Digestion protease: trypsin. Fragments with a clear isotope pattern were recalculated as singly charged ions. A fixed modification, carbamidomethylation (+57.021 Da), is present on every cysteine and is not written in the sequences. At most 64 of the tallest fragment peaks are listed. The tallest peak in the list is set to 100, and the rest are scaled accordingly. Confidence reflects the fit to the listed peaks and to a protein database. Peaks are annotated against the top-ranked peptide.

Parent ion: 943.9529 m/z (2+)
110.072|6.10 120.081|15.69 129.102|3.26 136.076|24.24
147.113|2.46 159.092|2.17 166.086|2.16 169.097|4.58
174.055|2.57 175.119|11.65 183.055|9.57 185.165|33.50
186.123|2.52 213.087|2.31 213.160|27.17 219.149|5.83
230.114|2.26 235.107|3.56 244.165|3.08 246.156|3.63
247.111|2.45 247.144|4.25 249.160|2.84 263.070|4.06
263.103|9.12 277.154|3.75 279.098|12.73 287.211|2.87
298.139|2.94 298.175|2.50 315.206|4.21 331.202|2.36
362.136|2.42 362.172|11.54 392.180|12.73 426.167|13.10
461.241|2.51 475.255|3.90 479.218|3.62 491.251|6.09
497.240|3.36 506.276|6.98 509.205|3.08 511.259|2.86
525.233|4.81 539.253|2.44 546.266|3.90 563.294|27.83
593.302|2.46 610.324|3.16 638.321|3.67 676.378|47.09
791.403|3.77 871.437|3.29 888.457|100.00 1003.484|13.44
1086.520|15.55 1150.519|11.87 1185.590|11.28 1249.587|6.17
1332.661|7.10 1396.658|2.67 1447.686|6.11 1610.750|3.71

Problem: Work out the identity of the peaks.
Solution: 175.119 -> y1, 246.156 -> y2, 506.276 -> y4, 563.294 -> y5, 676.378 -> y6, 791.403 -> y7, 888.457 -> y8, 1003.484 -> y9, 1150.519 -> y10, 1249.587 -> y11, 1396.658 -> y12, 213.160 -> b2, 491.251 -> b4, 638.321 -> b5, 546.266 -> y5-17, 871.437 -> y8-17, 1086.520 -> y10-64, 1185.590 -> y11-64, 1332.661 -> y12-64, 1447.686 -> y13-64, 1610.750 -> y14-64, 185.165 -> a2, 610.324 -> a5, 213.087 -> int. DP, 219.149 -> int. FV-28, 235.107 -> int. YA, 247.111 -> int. VM[+15.9949], 247.144 -> int. FV, 249.160 -> int. LY-28, 263.070 -> int. M[+15.9949]D, 263.103 -> int. DF, 277.154 -> int. LY, 279.098 -> int. YD, 362.136 -> int. VM[+15.9949]D, 362.172 -> int. DFV, 392.180 -> int. LYD, 426.167 -> int. YDF, 509.205 -> int. DFVM[+15.9949], 525.233 -> int. YDFV, 539.253 -> int. LYDF, 120.081 -> imm. F, 136.076 -> imm. Y

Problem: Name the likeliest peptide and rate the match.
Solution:
#1 VLYDFVM[+15.9949]DPDIGPYAR - very high, 99%